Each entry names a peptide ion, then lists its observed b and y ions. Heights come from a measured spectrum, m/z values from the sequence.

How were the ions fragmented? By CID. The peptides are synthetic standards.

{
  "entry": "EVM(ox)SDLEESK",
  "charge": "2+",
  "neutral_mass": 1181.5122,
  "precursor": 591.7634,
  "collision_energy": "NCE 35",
  "peakList": [[229.118, 0.03, "b2"], [234.145, 0.27, "y2"], [363.187, 0.31, "y3"], [376.154, 0.06, "b3"], [463.186, 0.03, "b4"], [477.708, 0.68, "y8++"], [492.230, 0.56, "y4"], [527.242, 0.03, "y9++"], [605.314, 0.32, "y5"], [691.297, 0.02, "b6"], [720.341, 0.24, "y6"], [807.373, 1.00, "y7"], [820.339, 0.03, "b7"], [949.382, 0.03, "b8"], [954.408, 0.23, "y8"], [1036.414, 0.02, "b9"]]
}

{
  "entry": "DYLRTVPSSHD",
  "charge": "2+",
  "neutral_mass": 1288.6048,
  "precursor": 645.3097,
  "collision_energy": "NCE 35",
  "peakList": [[271.104, 0.17, "y2"], [279.098, 0.02, "b2"], [358.136, 0.09, "y3"], [392.182, 0.01, "b3"], [445.168, 0.06, "y4"], [449.723, 0.02, "y8++"], [506.265, 0.09, "y9++"], [510.261, 0.01, "b9++"], [542.221, 0.77, "y5"], [548.283, 0.11, "b4"], [578.791, 0.39, "b10++"], [587.796, 1.00, "y10++"], [649.330, 0.04, "b5"], [742.337, 0.06, "y7"], [748.399, 0.99, "b6"], [845.452, 0.07, "b7"], [898.438, 0.05, "y8"], [932.484, 0.23, "b8"], [1011.522, 0.03, "y9"], [1019.516, 0.71, "b9"]]
}

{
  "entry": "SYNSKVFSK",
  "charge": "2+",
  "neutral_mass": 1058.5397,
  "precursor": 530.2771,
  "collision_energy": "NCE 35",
  "peakList": [[234.145, 0.11, "y2"], [251.103, 0.17, "b2"], [348.208, 0.03, "y6++"], [365.146, 0.03, "b3"], [381.213, 0.23, "y3"], [405.229, 0.61, "y7++"], [452.178, 0.07, "b4"], [480.282, 0.23, "y4"], [486.761, 0.24, "y8++"], [580.273, 0.05, "b5"], [608.377, 0.15, "y5"], [679.341, 0.15, "b6"], [695.409, 0.43, "y6"], [809.452, 1.00, "y7"], [826.409, 0.16, "b7"], [913.441, 0.12, "b8"]]
}

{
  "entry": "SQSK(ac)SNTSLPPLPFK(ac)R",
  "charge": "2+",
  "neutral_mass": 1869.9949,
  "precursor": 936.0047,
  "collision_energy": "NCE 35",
  "peakList": [[589.346, 0.20, "y4"], [775.358, 0.01, "b7"], [799.482, 0.03, "y6"], [828.459, 0.03, "y14++"], [862.390, 0.01, "b8"], [896.535, 1.00, "y7"], [975.474, 0.15, "b9"], [1009.619, 0.04, "y8"], [1096.651, 0.04, "y9"], [1197.699, 0.02, "y10"], [1282.664, 0.10, "b12"], [1311.742, 0.01, "y11"], [1398.774, 0.03, "y12"], [1696.891, 0.02, "b15"]]
}

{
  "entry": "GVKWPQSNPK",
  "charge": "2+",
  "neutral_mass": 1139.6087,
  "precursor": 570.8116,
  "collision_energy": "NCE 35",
  "peakList": [[244.166, 0.03, "y2"], [285.192, 0.08, "b3"], [335.680, 0.01, "y6++"], [358.208, 0.01, "y3"], [428.719, 0.03, "y7++"], [445.241, 0.03, "y4"], [471.271, 0.43, "b4"], [492.767, 0.45, "y8++"], [542.301, 0.04, "y9++"], [670.352, 1.00, "y6"], [696.383, 0.01, "b6"], [856.431, 0.48, "y7"], [897.458, 0.04, "b8"], [984.526, 0.03, "y8"]]
}

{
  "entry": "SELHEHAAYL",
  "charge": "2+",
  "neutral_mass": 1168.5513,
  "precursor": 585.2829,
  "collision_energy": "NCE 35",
  "peakList": [[217.082, 0.02, "b2"], [295.165, 0.17, "y2"], [402.685, 0.07, "b7++"], [420.704, 0.02, "y7++"], [437.239, 0.02, "y4"], [438.204, 0.36, "b8++"], [467.225, 0.03, "b4"], [477.246, 0.09, "y8++"], [519.736, 1.00, "b9++"], [574.298, 0.01, "y5"], [596.267, 0.02, "b5"], [703.341, 0.02, "y6"], [733.326, 0.05, "b6"], [804.363, 0.08, "b7"], [840.400, 0.04, "y7"], [875.401, 0.38, "b8"], [953.484, 0.02, "y8"], [1038.464, 0.03, "b9"]]
}

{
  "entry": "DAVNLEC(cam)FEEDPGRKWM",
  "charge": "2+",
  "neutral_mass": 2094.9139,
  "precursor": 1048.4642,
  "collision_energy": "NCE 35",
  "peakList": [[642.309, 0.03, "b6"], [774.408, 1.00, "y6"], [802.340, 0.02, "b7"], [889.435, 0.03, "y7"], [905.898, 0.02, "y14++"], [949.408, 0.03, "b8"], [955.432, 0.02, "y15++"], [973.939, 0.10, "b16++"], [990.951, 0.10, "y16++"], [1018.477, 0.03, "y8"], [1078.451, 0.03, "b9"], [1147.520, 0.02, "y9"], [1207.494, 0.05, "b10"], [1294.589, 0.02, "y10"], [1322.521, 0.19, "b11"], [1454.619, 0.03, "y11"], [1583.662, 0.02, "y12"], [1632.696, 0.01, "b14"]]
}

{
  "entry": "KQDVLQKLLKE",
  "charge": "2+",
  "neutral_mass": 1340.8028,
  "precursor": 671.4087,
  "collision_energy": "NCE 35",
  "peakList": [[257.161, 0.04, "b2"], [276.155, 0.20, "y2"], [372.188, 0.11, "b3"], [389.239, 0.11, "y3"], [436.284, 0.03, "y7++"], [471.256, 0.08, "b4"], [477.293, 0.05, "b8++"], [502.324, 0.11, "y4"], [533.835, 0.39, "b9++"], [543.332, 0.03, "y9++"], [584.340, 0.16, "b5"], [597.882, 1.00, "b10++"], [607.361, 0.44, "y10++"], [630.419, 0.17, "y5"], [712.399, 0.13, "b6"], [758.477, 0.11, "y6"], [840.494, 0.17, "b7"], [871.561, 0.24, "y7"], [953.578, 0.24, "b8"], [970.630, 0.20, "y8"], [1066.662, 0.73, "b9"], [1085.656, 0.28, "y9"], [1213.715, 0.13, "y10"]]
}

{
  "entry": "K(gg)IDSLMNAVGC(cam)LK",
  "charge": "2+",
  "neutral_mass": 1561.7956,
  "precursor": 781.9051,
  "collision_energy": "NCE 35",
  "peakList": [[260.197, 0.03, "y2"], [356.229, 0.20, "b2"], [401.710, 0.01, "b6++"], [420.228, 0.06, "y3"], [446.723, 0.01, "y8++"], [471.256, 0.17, "b3"], [477.249, 0.54, "y4"], [494.250, 0.01, "b8++"], [503.265, 0.04, "y9++"], [546.781, 0.02, "y10++"], [558.288, 0.09, "b4"], [572.295, 0.02, "b10++"], [576.317, 0.26, "y5"], [604.294, 0.02, "y11++"], [647.354, 0.21, "y6"], [652.310, 0.02, "b11++"], [660.836, 0.10, "y12++"], [671.372, 0.33, "b5"], [708.852, 0.06, "b12++"], [761.397, 0.42, "y7"], [802.413, 0.18, "b6"], [892.438, 0.63, "y8"], [916.456, 0.08, "b7"], [987.493, 0.13, "b8"], [1005.522, 0.24, "y9"], [1086.561, 0.33, "b9"], [1092.554, 0.37, "y10"], [1143.583, 0.05, "b10"], [1207.581, 1.00, "y11"], [1303.613, 0.06, "b11"], [1320.665, 0.05, "y12"], [1416.697, 0.09, "b12"]]
}

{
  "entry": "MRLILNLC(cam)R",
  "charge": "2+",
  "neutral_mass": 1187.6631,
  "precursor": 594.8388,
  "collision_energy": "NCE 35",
  "peakList": [[175.119, 0.09, "y1"], [257.662, 0.02, "b4++"], [288.149, 0.28, "b2"], [335.150, 0.10, "y2"], [338.184, 0.07, "y5++"], [371.226, 0.01, "b6++"], [401.233, 0.09, "b3"], [427.768, 0.03, "b7++"], [448.234, 0.11, "y3"], [451.268, 0.03, "y7++"], [507.783, 0.03, "b8++"], [514.317, 0.19, "b4"], [529.319, 0.11, "y8++"], [562.277, 0.34, "y4"], [627.401, 0.22, "b5"], [675.361, 0.63, "y5"], [741.444, 0.32, "b6"], [788.445, 0.45, "y6"], [854.528, 0.39, "b7"], [901.529, 1.00, "y7"], [1014.559, 0.32, "b8"]]
}